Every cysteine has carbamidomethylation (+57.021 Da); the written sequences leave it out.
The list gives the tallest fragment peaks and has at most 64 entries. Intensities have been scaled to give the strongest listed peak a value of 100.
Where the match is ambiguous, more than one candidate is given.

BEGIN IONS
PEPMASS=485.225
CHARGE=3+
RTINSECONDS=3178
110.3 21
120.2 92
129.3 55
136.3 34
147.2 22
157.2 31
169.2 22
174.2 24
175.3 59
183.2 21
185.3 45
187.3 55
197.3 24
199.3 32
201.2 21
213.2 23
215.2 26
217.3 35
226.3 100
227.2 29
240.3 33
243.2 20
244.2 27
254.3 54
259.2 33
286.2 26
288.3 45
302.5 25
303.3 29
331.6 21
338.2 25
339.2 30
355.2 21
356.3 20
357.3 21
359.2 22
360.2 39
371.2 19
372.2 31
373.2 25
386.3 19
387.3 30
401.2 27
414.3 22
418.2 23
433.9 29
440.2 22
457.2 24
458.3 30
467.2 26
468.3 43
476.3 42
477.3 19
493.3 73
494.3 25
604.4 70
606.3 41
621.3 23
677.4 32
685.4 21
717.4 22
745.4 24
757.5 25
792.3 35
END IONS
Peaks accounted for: 175.3 [y1 +R] | 303.3 [y2 +Q] | 493.3 [y3 +W(kyn)] | 606.3 [y4 +L] | 677.4 [y5 +A] | 339.2 [y5^2+] | 792.3 [y6 +D] | 418.2 [b4] | 331.6 [b6^2+ +PF] | 120.2 [imm F] | 494.3 [y3 isotope]
What it could be:
1) SNDTPFDALW(kyn)QR, probability 90%
Modifications: oxidation to kynurenine on W10
Elemental formula: C63H92N18O22
Theoretical neutral mass: 1452.6634 Da
Explained intensity: 22%
From protein: Hydrogenase-1 operon protein HyaE (hyaE, P19931)
Residues: 2-13

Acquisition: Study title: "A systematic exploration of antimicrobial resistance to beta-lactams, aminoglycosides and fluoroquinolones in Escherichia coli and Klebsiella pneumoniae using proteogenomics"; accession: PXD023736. Sampled organism(s): Escherichia coli. Sample details: material: cell pellet; medium: Mueller-Hinton II broth; time: overnight culture. The peptides result from digestion with trypsin. MS/MS on Orbitrap Fusion Lumos, fragmentation by HCD. Fragments were measured at unit resolution, so match them within 0.5 m/z.